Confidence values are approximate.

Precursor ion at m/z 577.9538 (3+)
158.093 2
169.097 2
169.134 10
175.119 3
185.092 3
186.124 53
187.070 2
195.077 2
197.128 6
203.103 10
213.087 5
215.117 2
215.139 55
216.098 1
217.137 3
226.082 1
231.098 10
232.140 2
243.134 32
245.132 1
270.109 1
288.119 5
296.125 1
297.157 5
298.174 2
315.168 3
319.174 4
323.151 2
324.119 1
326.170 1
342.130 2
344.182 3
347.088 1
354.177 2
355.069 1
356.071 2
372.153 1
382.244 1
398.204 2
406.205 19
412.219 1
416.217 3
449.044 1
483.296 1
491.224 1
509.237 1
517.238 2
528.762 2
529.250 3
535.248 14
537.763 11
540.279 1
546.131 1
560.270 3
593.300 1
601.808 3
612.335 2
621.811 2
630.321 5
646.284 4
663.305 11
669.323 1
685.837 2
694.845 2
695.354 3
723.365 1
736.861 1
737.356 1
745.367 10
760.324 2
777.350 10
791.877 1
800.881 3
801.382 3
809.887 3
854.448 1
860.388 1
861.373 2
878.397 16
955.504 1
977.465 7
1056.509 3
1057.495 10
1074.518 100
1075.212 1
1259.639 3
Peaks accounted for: 175.12 = y1 +R, 232.14 = y2 +G, 319.17 = y3 +S, 406.21 = y4 +S, 535.25 = y5 +E, 663.31 = y6 +Q, 777.35 = y7 +N, 878.40 = y8 +T, 977.47 = y9 +V, 1074.52 = y10 +P, 537.76 = y10++, 601.81 = y11++ +K, 1259.64 = y12 +G, 630.32 = y12++, 694.85 = y13++ +E, 745.37 = y14++ +T, 809.89 = y15++ +E, 243.13 = b2 +IE, 344.18 = b3 +T, 955.50 = b9, 158.09 = y1-NH3, 215.12 = y2-NH3, 517.24 = y5-H2O, 646.28 = y6-NH3, 323.15 = y6-H2O++, 760.32 = y7-NH3, 860.39 = y8-H2O, 861.37 = y8-NH3, 1056.51 = y10-H2O, 1057.50 = y10-NH3, 528.76 = y10-H2O++, 529.25 = y10-NH3++, 593.30 = y11-NH3++, 621.81 = y12-NH3++, 685.84 = y13-H2O++, 800.88 = y15-H2O++, 801.38 = y15-NH3++, 326.17 = b3-H2O, 215.14 = a2, 169.13 = PV-CO internal, 186.12 = GK internal, 187.07 = EG internal, 197.13 = PV internal, 203.10 = ET-CO internal, 213.09 = ET-H2O internal, 216.10 = TN internal, 231.10 = ET internal, 270.11 = TEG-H2O internal, 288.12 = TEG internal, 297.16 = EGK-H2O internal, 315.17 = EGK internal, 372.15 = NQE internal, 382.24 = GKPV internal, 412.22 = EGKP internal, 416.22 = TEGK internal, 540.28 = PVTNQ internal, 669.32 = PVTNQE internal
Ranked matches:
- IETEGKPVTNQESSGR 0.99
PTMs: none | Monoisotopic mass: 1730.8435 Da | Intensity explained: 91% | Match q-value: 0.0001 | Stretches of unproven order: none

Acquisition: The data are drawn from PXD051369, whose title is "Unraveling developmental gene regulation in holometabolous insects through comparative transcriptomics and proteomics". Taxon: Bombyx mori. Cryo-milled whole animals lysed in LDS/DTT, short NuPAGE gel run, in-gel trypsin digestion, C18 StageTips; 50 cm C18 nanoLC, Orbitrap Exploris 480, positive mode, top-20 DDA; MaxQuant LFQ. The sample: material: whole animal; time: egg, freshly laid (white); stage: egg. For digestion, trypsin was used. MS instrument: Orbitrap Exploris 480 | fragmentation: HCD.